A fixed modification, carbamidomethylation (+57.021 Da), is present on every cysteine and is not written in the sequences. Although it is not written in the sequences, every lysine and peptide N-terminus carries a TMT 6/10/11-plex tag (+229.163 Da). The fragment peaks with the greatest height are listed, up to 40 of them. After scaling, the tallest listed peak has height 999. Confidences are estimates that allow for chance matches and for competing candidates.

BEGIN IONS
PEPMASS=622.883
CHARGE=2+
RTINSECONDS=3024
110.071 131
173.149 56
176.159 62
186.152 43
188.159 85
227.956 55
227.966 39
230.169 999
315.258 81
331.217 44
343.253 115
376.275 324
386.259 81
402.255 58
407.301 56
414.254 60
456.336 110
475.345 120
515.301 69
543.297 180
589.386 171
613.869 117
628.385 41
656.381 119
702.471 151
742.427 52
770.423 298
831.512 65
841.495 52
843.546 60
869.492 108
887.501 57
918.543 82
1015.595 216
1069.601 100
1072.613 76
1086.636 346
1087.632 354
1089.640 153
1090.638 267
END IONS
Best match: PSELNVK (0.99)
Mods: only the fixed ones; Share of listed intensity explained: 53%; Cleavages seen: 6 of 6; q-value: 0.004; Protein: Heat shock protein 26 (Hsp26, P02517); Residues: 100-106; Taxon: Drosophila melanogaster; Neutral mass: 1243.751 Da; Order not fixed by the main ion series: none
Peak identities: 230.169 tag ion, 376.275 y1, 386.259 a2, 414.254 b2, 475.345 y2, 515.301 a3, 543.297 b3, 589.386 y3, 628.385 a4, 656.381 b4, 702.471 y4, 742.427 a5, 770.423 b5, 831.512 y5, 841.495 a6, 869.492 b6, 918.543 y6

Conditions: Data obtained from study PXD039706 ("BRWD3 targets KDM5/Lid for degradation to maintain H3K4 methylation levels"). Species sampled: Drosophila melanogaster. Sample conditions: material: embryos; time: 18-24 h after egg laying; extract: anti-HA immunoprecipitation; mixed conditions: BRWD3-HA IP and Oregon-R control IP, 3 replicates each. Proteins were proteolysed with trypsin. The spectra come from Orbitrap Fusion, and fragmentation was by HCD.